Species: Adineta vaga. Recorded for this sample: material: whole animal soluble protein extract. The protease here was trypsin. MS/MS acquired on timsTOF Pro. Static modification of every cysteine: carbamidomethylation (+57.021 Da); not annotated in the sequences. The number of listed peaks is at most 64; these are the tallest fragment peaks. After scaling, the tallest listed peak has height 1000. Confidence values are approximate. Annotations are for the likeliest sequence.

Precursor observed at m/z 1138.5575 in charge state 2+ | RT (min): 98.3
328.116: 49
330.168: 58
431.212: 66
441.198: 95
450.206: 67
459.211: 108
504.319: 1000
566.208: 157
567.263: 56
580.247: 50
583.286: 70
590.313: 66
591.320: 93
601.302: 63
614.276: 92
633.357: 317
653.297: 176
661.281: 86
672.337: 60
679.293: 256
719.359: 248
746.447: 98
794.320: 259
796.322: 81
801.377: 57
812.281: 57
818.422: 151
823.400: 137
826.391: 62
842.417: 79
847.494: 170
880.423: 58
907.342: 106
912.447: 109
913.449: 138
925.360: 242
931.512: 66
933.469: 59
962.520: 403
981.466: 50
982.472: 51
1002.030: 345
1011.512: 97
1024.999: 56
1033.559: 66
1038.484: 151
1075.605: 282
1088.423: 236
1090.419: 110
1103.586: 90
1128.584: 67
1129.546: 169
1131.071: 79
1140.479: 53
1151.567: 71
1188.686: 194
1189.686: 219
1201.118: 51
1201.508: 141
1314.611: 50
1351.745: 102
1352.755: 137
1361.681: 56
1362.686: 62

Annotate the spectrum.
* 504.319 = y4
* 633.357 = y5
* 746.447 = y6
* 847.494 = y7
* 962.520 = y8
* 1075.605 = y9
* 1188.686 = y10
* 1351.745 = y11
* 330.168 = b3
* 459.211 = b4
* 679.293 = b6
* 794.320 = b7
* 925.360 = b8
* 1088.423 = b9
* 1201.508 = b10
* 441.198 = b4-H2O
* 661.281 = b6-H2O
* 431.212 = a4
* 1129.546 = p-H2O++
* 1189.686 = y10 isotope
* 1352.755 = y11 isotope

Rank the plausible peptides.
IDTEGYDMYILDTLEPIFK [secure, 99%]

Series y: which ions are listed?
y4, y5, y6, y7, y8, y9, y10 and y11.

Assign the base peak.
m/z 504.319 corresponds to y4, i.e. the last 4 residues (PIFK), charge 1+.

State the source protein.
Methyltransferase FkbM domain-containing protein (IZO911_LOCUS44864, A0A815SVP0, Adineta steineri), residues 125 to 143.

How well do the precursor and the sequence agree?
The expected m/z is 1138.5558, making the error +1.5 ppm.